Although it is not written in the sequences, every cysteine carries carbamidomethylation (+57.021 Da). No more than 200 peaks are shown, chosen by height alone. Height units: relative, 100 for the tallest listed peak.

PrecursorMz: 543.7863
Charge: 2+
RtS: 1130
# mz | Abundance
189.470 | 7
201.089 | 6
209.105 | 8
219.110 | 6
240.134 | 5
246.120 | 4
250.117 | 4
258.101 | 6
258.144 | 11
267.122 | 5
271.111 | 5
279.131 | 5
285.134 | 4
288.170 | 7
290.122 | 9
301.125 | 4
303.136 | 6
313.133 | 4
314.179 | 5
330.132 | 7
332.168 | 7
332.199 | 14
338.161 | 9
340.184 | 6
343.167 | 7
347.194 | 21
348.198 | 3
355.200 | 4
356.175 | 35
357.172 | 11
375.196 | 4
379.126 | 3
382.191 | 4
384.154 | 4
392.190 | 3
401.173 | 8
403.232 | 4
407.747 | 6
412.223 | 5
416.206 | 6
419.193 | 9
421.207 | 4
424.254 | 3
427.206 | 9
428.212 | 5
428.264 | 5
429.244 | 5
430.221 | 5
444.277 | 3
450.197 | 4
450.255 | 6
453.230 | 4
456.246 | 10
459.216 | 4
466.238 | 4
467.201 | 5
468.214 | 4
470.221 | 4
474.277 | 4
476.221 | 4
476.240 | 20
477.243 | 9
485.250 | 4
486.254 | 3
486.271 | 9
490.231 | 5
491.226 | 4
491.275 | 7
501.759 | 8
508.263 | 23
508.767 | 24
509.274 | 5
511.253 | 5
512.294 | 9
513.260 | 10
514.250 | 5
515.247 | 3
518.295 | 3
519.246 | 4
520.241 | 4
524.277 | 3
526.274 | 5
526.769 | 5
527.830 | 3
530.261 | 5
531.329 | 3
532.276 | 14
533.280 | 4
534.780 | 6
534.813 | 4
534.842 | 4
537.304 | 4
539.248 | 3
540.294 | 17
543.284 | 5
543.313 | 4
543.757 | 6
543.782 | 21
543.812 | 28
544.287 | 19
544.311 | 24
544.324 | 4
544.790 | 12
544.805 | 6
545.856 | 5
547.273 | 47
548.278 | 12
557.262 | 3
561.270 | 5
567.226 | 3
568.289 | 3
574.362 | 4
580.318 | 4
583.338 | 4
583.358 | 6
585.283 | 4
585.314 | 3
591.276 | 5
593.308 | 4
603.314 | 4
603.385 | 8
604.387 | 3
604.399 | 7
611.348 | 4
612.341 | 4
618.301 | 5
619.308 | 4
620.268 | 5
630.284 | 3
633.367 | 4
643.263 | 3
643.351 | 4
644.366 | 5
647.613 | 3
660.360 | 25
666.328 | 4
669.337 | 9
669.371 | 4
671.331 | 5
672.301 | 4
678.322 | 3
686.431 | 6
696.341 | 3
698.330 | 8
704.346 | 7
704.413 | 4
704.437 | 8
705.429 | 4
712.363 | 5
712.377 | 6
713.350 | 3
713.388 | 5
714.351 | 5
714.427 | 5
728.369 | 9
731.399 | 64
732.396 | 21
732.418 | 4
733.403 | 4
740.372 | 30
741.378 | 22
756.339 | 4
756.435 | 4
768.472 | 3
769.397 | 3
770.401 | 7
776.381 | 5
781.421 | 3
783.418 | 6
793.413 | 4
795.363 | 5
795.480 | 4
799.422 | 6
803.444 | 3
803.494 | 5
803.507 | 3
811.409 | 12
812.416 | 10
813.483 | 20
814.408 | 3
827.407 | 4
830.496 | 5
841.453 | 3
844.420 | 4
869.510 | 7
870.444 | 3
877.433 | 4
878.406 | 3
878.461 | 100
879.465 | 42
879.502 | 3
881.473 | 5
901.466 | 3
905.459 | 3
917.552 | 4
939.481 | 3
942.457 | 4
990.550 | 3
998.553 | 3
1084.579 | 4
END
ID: AHFALAEAEK (99%)
Mods: none
Monoisotopic mass: 1085.5506 Da
Explained intensity: 44%
Bond coverage: 8 of 9
Measured neutral mass: 1085.558 Da
What each peak is:
int(AE): 201.089
b2: 209.105
y2-18: 258.144
int(HF): 285.134
int(EAE): 330.132
int(FAL): 332.199
b3-18: 338.161
y3: 347.194
y3 M+1: 348.198
b3: 356.175
int(FALA): 403.232
b4: 427.206
b4 M+1: 428.212
y4-17: 459.216
y4: 476.240
y4 M+1: 477.243
y9^2: 508.263
y9^2 M+1: 508.767
y9^2 M+2: 509.274
parent-18^2: 534.780
b5: 540.294
parent^2: 543.782
parent^2 M+1: 544.287
parent^2 M+2: 544.790
y5: 547.273
y5 M+1: 548.278
y6: 660.360
a7: 712.377
y7: 731.399
b7: 740.372
b7 M+1: 741.378
a8: 783.418
b8-18: 793.413
b8: 811.409
b8 M+1: 812.416
y8: 878.461
y8 M+1: 879.465

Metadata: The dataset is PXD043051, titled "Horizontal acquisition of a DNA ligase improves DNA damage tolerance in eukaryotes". The sample under study is from Adineta vaga. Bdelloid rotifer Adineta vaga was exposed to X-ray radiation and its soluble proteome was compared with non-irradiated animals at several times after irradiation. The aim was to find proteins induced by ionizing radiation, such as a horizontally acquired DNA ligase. Recorded for this sample: material: whole animal soluble protein extract. Proteins were cut into peptides with trypsin. Analysis was carried out on timsTOF Pro.